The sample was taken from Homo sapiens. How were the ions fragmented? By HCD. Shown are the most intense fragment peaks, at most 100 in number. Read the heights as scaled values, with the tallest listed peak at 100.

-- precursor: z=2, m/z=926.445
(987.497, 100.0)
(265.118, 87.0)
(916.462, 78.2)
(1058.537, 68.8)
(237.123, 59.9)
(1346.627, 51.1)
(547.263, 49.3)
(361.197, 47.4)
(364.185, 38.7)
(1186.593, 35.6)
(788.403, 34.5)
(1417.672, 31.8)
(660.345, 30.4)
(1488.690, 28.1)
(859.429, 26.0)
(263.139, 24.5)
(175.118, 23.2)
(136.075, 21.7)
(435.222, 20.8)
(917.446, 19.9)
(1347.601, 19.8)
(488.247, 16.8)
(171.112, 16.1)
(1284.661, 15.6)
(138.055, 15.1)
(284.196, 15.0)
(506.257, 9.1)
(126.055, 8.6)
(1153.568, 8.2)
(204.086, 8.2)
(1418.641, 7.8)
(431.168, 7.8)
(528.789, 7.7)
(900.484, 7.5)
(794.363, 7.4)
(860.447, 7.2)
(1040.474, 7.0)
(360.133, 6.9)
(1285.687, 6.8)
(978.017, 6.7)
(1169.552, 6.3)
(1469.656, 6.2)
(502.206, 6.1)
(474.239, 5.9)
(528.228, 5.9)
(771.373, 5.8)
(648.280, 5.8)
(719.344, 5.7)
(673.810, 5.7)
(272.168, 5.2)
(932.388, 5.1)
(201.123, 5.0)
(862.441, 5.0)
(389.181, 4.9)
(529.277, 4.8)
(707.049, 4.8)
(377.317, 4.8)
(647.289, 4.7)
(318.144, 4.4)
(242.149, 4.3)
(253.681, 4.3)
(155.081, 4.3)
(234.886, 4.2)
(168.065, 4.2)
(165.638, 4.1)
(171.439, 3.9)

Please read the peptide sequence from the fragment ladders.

At charge 2+, a precursor m/z of 926.445 gives a neutral mass of 1850.875 Da.

y ladder (C-terminus first), start = water + proton (19.018):
y1 175.118: +156.100 = R
y2 361.197: +186.079 = W
y? 547.263: +186.066 = perhaps W, or A + D, or E + G (order unknown)
y? 660.345: +113.082 = L/I
y? 788.403: +128.058 = Q
y? 916.462: +128.059 = perhaps Q, or A + G (order unknown)
y? 987.497: +71.035 = A
y? 1058.537: +71.040 = A
y? 1186.593: +128.056 = Q
y? 1346.627: +160.034 = C(+57.02)
y? 1417.672: +71.045 = A
y? 1488.690: +71.018 = A
From the end of the y ladder to the whole peptide (MH+): 363.19 = unidentified residues

Reading from the N-terminal end, the b series starts at a proton (1.007):
b2 265.118: +264.111 = perhaps T + Y (order unknown)
b3 364.185: +99.067 = V
b4 435.222: +71.037 = A
b5 506.257: +71.035 = A

That gives [gap 264.111]VAAC(+57.02)QAA[gap 128.059]QL[gap 186.066]WR; these steps do not settle the rest. Any L could be I.

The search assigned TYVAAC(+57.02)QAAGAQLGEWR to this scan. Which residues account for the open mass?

264.111 Da is TY, whose residues add up to 264.111.
128.059 Da is GA, whose residues add up to 128.059.
186.066 Da is GE, whose residues add up to 186.064.
The whole peptide comes to 1850.873 Da, against 1850.875 measured.

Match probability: 99%
Assignments: 136.075 = immonium Y; 171.112 = internal-VA; 175.118 = y1; 237.123 = a2; 242.149 = internal-QL; 263.139 = internal-YV; 265.118 = b2; 360.133 = internal-AC(+57.02)Q; 361.197 = y2; 364.185 = b3; 431.168 = internal-AAC(+57.02)Q; 435.222 = b4; 488.247 = b5-H2O; 506.257 = b5; 547.263 = y4; 648.280 = b6-H2O; 660.345 = y5; 673.810 = y12^2+; 771.373 = y6-NH3; 788.403 = y6; 916.462 = y8; 917.446 = parent-H2O^2+; 987.497 = y9; 1058.537 = y10; 1186.593 = y11; 1346.627 = y12; 1417.672 = y13; 1488.690 = y14